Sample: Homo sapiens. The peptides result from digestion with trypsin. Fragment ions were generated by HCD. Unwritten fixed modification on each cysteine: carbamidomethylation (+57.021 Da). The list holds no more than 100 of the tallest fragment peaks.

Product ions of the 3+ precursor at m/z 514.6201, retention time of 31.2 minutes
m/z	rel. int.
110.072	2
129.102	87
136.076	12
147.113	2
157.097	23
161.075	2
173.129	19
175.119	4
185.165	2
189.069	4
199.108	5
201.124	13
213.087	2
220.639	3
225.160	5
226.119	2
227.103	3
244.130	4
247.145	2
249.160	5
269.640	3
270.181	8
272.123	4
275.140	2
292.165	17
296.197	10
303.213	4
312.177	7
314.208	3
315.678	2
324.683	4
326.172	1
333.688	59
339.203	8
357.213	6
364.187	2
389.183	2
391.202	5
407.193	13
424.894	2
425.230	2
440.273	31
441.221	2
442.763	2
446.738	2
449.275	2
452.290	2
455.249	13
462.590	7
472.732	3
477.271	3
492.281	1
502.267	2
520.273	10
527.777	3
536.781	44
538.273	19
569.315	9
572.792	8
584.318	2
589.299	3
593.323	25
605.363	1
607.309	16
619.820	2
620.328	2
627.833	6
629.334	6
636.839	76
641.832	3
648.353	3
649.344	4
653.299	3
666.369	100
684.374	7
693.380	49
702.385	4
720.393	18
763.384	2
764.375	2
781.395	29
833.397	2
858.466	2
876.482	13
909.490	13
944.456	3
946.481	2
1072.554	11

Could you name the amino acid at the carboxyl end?
Lysine (K).

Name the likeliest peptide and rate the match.
* GVLSIYKDPEHRK (prob. 0.99)

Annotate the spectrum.
147.113 = y1 +K, 303.213 = y2 +R, 440.273 = y3 +H, 220.639 = y3++, 569.315 = y4 +E, 666.369 = y5 +P, 333.688 = y5++, 781.395 = y6 +D, 391.202 = y6++, 909.490 = y7 +K, 455.249 = y7++, 1072.554 = y8 +Y, 536.781 = y8++, 593.323 = y9++ +I, 636.839 = y10++ +S, 424.894 = y10+++, 693.380 = y11++ +L, 462.590 = y11+++, 157.097 = b2 +GV, 270.181 = b3 +L, 357.213 = b4 +S, 876.482 = b8, 620.328 = b11++ +PEH, 648.353 = y5-H2O, 649.344 = y5-NH3, 324.683 = y5-H2O++, 763.384 = y6-H2O, 764.375 = y6-NH3, 446.738 = y7-NH3++, 527.777 = y8-H2O++, 584.318 = y9-H2O++, 627.833 = y10-H2O++, 684.374 = y11-H2O++, 339.203 = b4-H2O, 452.290 = b5-H2O, 858.466 = b8-H2O, 129.102 = a2, 173.129 = int(LS-CO), 199.108 = int(PE-CO), 201.124 = int(LS), 213.087 = int(DP), 227.103 = int(PE), 244.130 = int(KD), 292.165 = int(YK), 296.197 = int(LSI-H2O), 314.208 = int(LSI), 364.187 = int(SIY), 407.193 = int(YKD), 477.271 = int(LSIY), 492.281 = int(SIYK), 520.273 = int(IYKD), 110.072 = Imm-H, 136.076 = Imm-Y, 425.230 = y10+++ M+1